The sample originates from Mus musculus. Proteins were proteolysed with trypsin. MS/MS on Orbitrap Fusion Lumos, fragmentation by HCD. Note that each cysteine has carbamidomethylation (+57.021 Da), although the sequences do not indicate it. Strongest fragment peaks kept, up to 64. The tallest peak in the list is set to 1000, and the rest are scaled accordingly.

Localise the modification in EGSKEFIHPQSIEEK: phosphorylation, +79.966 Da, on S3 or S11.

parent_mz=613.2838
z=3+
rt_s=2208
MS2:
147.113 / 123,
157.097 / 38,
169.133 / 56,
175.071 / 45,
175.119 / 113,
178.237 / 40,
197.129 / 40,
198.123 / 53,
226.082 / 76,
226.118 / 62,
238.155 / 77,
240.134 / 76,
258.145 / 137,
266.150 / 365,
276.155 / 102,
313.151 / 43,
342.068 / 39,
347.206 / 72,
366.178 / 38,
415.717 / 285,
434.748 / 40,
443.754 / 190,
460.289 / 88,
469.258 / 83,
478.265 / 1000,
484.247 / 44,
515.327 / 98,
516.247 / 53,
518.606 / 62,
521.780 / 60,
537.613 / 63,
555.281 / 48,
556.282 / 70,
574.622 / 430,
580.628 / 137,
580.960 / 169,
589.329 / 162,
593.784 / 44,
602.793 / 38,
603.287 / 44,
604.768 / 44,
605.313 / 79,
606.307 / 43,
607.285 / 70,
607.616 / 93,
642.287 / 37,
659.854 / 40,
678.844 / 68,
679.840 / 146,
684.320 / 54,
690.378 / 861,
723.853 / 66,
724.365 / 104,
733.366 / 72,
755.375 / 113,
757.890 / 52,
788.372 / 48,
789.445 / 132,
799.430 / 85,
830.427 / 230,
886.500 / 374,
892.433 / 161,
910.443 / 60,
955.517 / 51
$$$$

With the modification at S3, the peptide reads EGS[Phospho]KEFIHPQSIEEK. y7++ at 415.717, y6 at 733.366 and y7 at 830.427 will fit S3 but will not fit S11.

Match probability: 0.99
Peak labels: 147.113 (y1), 276.155 (y2), 605.313 (y5), 733.366 (y6), 830.427 (y7), 415.717 (y7++), 484.247 (y8++), 678.844 (y11++), 258.145 (y2-H2O), 910.443 (b8-H3PO4), 580.628 (precursor-H3PO4+++), 607.285 (precursor-H2O+++), 580.960 (precursor-H3PO4+++ isotope), 607.616 (precursor-H2O+++ isotope)